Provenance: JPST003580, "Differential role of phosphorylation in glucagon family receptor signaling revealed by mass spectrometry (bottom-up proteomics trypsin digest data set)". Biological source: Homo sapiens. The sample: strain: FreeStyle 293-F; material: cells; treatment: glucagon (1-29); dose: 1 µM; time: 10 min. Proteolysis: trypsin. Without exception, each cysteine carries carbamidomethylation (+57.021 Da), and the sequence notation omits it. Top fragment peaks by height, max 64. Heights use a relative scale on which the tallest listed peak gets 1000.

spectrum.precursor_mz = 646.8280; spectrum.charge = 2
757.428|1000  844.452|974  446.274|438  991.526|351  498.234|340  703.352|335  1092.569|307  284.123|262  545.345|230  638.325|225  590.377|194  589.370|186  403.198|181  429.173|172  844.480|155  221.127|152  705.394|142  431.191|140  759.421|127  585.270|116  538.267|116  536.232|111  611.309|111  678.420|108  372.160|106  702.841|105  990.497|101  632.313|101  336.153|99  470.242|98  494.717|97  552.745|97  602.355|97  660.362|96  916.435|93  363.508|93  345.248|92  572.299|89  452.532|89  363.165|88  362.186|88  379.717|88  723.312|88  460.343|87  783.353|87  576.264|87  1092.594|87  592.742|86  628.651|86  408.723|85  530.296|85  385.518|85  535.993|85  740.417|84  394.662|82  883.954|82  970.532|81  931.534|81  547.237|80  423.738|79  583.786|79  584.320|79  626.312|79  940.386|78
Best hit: AETFSPDVWIK, 0.99
Mods: none
Intensity explained: 48%
Bond coverage: 8 of 10
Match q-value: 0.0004
From protein: Gem-associated protein 4 (GEMIN4, P57678)
Protein positions: 744-754
Observed mass: 1291.641 Da
Cleavage: one end was not made by the enzyme
Order not shown by the fragments: W9-K11
Ion assignments: 446.27 (y3), 545.35 (y4), 660.36 (y5), 757.43 (y6), 844.45 (y7), 991.53 (y8), 1092.57 (y9), 611.31 (y10(2+)), 536.23 (b5), 538.27 (y9-17(2+)), 284.12 (b3-18), 431.19 (b4-18), 638.33 (p-17(2+)), 336.15 (internal TFS), 498.23 (internal PDVW)